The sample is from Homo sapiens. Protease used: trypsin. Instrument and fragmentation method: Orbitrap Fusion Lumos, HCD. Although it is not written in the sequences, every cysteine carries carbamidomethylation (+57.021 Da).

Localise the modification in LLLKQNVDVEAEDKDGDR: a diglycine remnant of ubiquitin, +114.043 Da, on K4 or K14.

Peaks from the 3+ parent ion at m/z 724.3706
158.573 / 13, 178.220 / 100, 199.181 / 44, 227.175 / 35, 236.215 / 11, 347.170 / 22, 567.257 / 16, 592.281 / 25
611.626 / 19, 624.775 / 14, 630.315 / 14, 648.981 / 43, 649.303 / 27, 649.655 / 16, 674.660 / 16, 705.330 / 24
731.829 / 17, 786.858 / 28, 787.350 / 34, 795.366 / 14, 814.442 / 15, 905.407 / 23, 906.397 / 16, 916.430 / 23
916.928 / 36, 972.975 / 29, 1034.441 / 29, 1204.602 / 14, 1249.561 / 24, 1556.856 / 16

The modified site is K4, giving LLLK[+114.0429]QNVDVEAEDKDGDR. A fit to y6 at 705.330, y8 at 905.407 and y9 at 1034.441 is obtained with K4 and not with K14.

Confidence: confident
Matched peaks: a2 (199.181) | b2 (227.175) | y3 (347.170) | y10++ (567.257) | y11++ (624.775) | y16+++ (648.981) | y6 (705.330) | y14-NH3++ (786.858) | y14++ (795.366) | y8 (905.407) | y15++ (916.430) | y15++ M+1 (916.928) | y16++ (972.975) | y9 (1034.441)